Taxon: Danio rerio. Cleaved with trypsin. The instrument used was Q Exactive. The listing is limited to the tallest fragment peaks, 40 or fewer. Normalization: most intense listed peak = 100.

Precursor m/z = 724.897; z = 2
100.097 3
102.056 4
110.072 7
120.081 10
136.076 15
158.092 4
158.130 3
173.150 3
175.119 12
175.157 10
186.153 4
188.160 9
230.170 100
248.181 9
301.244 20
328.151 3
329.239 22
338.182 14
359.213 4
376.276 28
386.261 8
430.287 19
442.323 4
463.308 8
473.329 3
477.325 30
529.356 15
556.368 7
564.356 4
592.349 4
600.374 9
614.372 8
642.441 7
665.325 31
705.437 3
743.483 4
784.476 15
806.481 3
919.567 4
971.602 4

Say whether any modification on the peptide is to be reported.
Yes. Modification entry: a TMT 6/10/11-plex tag on the N-terminus.

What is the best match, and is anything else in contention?
(tmt)-VLNIDPTEYR, 0.99

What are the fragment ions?
ion	m/z
y1	175.119
y2	338.182
y5	665.325
b1	329.239
b2	442.323
b3	556.368
b5	784.476
y1-NH3	158.092
a1	301.244
internal PTE	328.151
Imm-E	102.056
Imm-Y	136.076
cleaved tag	230.170
Likely co-fragmented peptide: (tmt)-VTVITLDTK(tmt) (2+), giving y1 376.276, b2 430.287, y2 477.325, b3 529.356, y3 592.349, b4 642.441, y4 705.437, b5 743.483, y5 806.481, y6 919.567, b7 971.602